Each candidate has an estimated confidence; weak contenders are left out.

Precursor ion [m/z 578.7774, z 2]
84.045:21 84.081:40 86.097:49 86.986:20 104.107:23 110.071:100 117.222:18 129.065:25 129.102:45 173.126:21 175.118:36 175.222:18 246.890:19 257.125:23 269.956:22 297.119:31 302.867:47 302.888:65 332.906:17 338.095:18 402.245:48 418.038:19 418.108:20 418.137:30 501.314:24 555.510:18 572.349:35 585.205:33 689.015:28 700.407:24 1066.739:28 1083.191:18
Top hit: (-17.03)-QGQC(+57.02)QAVVQR
ID confidence: 99%
Other candidates: -
Mods: cyclisation to pyroglutamate on the N-terminus and carbamidomethylation on C4
Calculated mass: 1155.5455 Da
Precursor error: -4.5 ppm
Precursor neutral mass: 1155.540 Da
Order not fixed by the main ion series: Q1-Q3, V8-Q9
Annotated peaks:
175.118 y1
402.245 y3
501.314 y4
572.349 y5
700.407 y6
297.119 b3
585.205 b5
84.045 a1

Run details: This sample is of Mus musculus origin. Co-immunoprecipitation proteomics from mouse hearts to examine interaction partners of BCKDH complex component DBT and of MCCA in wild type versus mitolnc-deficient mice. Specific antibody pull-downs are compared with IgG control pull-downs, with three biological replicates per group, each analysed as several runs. Sample details: genotype: wild type; treatment: anti-DBT antibody pull-down. Digest: trypsin. Data were collected with HCD fragmentation on Q Exactive.